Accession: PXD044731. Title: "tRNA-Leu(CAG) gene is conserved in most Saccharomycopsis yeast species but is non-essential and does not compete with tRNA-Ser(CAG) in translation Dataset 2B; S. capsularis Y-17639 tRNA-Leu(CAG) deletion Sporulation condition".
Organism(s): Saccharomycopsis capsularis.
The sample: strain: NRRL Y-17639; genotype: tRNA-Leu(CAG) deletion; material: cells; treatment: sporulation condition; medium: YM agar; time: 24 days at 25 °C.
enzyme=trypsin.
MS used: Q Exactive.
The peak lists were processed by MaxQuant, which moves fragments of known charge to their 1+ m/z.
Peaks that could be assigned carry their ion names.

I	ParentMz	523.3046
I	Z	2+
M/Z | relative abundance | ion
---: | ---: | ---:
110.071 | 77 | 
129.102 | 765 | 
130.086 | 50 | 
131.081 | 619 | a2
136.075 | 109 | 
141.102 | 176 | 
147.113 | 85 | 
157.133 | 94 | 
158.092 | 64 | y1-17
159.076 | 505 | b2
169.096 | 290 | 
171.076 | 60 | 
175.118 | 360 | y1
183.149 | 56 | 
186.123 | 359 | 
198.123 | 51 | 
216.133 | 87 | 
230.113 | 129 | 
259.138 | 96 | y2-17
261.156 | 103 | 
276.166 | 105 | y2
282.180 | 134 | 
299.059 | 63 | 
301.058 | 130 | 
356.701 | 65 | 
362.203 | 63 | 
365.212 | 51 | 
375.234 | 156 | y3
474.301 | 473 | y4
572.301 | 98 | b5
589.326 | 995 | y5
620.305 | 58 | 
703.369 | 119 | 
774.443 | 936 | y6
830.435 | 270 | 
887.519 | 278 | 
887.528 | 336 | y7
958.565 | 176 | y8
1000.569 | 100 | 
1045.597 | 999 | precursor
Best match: SALK(cam)DVVTR, 0.90
Modifications: carbamidomethylation on K4
Elemental formula: C44H80N14O15
Precursor mass error: +1.8 ppm
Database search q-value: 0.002
Protein match: Ribosomal 60S subunit protein L31A (DASC09_009320, A0AAV5QG42)